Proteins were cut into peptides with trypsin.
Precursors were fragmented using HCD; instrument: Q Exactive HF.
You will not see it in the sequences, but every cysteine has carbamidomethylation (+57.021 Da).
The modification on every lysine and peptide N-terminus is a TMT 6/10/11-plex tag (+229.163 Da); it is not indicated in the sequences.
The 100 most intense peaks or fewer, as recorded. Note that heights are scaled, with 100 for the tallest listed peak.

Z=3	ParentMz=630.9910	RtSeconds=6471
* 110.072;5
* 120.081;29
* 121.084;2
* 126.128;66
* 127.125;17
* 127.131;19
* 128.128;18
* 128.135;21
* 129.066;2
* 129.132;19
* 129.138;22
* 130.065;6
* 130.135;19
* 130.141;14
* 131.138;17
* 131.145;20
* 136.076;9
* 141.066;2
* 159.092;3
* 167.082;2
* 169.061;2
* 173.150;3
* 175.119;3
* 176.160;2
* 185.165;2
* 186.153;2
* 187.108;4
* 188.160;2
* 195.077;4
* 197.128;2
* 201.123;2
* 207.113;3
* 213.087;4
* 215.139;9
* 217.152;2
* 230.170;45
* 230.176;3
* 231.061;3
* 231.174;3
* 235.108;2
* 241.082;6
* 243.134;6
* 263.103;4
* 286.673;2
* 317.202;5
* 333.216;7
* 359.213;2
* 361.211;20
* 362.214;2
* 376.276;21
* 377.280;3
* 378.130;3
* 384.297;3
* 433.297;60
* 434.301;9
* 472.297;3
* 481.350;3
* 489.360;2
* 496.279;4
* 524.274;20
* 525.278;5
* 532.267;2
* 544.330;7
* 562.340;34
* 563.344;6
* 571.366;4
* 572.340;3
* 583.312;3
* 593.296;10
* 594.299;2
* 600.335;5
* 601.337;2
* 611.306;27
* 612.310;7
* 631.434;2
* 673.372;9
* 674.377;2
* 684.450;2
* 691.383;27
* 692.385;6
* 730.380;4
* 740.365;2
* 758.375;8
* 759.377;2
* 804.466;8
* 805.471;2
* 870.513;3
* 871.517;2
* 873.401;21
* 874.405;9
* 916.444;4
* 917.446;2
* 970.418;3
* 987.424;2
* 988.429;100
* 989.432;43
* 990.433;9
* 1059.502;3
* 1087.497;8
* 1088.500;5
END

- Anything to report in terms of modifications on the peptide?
  No modification to report.

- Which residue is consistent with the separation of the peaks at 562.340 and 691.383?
  The gap equals 129.043 and corresponds to glutamate (E), which has a residue mass of 129.043.

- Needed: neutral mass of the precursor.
  Subtract 1.00728 from the m/z and multiply the result by 3: 1889.951 Da.

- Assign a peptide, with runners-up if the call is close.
  MYSFDDVLEEGK, confident, 99%

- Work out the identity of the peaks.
  120.081 imm(F), 121.084 imm(F) 13C, 126.128 reporter ion, 127.125 reporter ion, 127.131 reporter ion, 128.128 reporter ion, 128.135 reporter ion, 129.132 reporter ion, 129.138 reporter ion, 130.135 reporter ion, 130.141 reporter ion, 131.138 reporter ion, 131.145 reporter ion, 136.076 imm(Y), 207.113 internal-SF-CO, 215.139 internal-LE-CO, 217.152 y2^2+, 230.170 cleaved tag, 231.061 internal-DD, 231.174 cleaved tag 13C, 235.108 internal-SF, 243.134 internal-LE, 263.103 internal-FD, 333.216 a1, 361.211 b1, 362.214 b1 13C, 376.276 y1, 377.280 y1 13C, 378.130 internal-FDD, 433.297 y2, 434.301 y2 13C, 496.279 a2, 524.274 b2, 525.278 b2 13C, 544.330 y3-H2O, 562.340 y3, 563.344 y3 13C, 583.312 a3, 593.296 b3-H2O, 594.299 b3-H2O 13C, 611.306 b3, 612.310 b3 13C, 673.372 y4-H2O, 674.377 y4-H2O 13C, 691.383 y4, 692.385 y4 13C, 730.380 a4, 740.365 b4-H2O, 758.375 b4, 759.377 b4 13C, 804.466 y5, 805.471 y5 13C, 873.401 b5, 874.405 b5 13C, 970.418 b6-H2O, 988.429 b6, 989.432 b6 13C, 990.433 b6 13C2, 1059.502 a7, 1087.497 b7, 1088.500 b7 13C

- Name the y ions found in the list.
  y1, y2, y3, y4 and y5.

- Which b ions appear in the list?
  b1, b2, b3, b4, b5, b6 and b7.

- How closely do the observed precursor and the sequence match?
  The error is +1.3 ppm, given a calculated m/z of 630.9902.